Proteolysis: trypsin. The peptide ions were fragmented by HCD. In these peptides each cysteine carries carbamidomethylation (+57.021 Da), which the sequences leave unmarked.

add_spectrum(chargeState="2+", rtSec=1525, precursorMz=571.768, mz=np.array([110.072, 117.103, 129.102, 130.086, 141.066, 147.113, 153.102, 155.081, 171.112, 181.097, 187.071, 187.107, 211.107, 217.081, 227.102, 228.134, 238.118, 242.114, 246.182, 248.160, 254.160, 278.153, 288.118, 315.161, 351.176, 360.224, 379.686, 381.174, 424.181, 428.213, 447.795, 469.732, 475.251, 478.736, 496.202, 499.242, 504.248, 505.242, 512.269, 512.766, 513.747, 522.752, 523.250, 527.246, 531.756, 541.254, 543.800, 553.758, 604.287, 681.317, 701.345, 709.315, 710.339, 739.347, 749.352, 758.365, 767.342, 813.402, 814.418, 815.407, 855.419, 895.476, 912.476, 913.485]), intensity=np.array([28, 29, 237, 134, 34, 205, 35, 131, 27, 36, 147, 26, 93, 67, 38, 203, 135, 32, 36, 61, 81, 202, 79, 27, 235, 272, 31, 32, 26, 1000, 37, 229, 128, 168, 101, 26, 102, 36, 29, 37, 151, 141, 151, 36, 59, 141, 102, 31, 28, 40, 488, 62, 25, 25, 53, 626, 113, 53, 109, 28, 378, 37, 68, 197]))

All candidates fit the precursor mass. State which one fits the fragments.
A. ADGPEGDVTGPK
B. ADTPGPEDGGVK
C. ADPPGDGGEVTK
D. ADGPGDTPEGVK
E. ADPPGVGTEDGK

Option B: ADTPGPEDGGVK.

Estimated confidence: almost certain, 99%
Peak labels:
129.102,y1-H2O
130.086,y1-NH3
147.113,y1
155.081,int. PG
187.071,b2
217.081,int. DT
227.102,int. PE
246.182,y2
288.118,b3
351.176,y7 2+
360.224,y4
379.686,y8 2+
381.174,int. PGPE
424.181,b5-H2O
428.213,y9 2+
469.732,y10-H2O 2+
475.251,y5
478.736,y10 2+
496.202,int. PGPED
527.246,y11-H2O 2+
604.287,y6
701.345,y7
758.365,y8
855.419,y9